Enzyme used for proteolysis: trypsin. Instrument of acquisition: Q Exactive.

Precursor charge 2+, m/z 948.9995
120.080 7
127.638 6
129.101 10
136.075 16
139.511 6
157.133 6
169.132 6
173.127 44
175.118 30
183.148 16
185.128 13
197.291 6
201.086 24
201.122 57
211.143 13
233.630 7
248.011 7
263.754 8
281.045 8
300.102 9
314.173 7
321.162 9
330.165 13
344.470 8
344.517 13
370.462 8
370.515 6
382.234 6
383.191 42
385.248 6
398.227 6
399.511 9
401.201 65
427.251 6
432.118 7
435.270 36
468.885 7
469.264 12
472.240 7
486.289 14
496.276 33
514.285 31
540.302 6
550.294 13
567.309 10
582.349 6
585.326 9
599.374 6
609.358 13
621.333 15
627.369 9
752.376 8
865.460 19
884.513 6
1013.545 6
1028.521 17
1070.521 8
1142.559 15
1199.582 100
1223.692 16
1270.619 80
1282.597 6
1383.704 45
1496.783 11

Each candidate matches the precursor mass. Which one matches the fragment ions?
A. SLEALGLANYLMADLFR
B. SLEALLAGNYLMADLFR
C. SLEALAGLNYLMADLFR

Candidate B.

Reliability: 99%
Explained peaks: 120.080 -> imm. F, 136.075 -> imm. Y, 157.133 -> internal AL-CO, 173.127 -> a2, 175.118 -> y1, 185.128 -> internal AL, 201.086 -> internal EA, 201.122 -> b2, 330.165 -> b3, 383.191 -> b4-H2O, 401.201 -> b4, 427.251 -> internal LEAL, 435.270 -> y3, 486.289 -> a5, 496.276 -> b5-H2O, 514.285 -> b5, 550.294 -> y4, 599.374 -> a6, 609.358 -> b6-H2O, 621.333 -> y5, 627.369 -> b6, 752.376 -> y6, 865.460 -> y7, 1028.521 -> y8, 1142.559 -> y9, 1199.582 -> y10, 1270.619 -> y11, 1383.704 -> y12, 1496.783 -> y13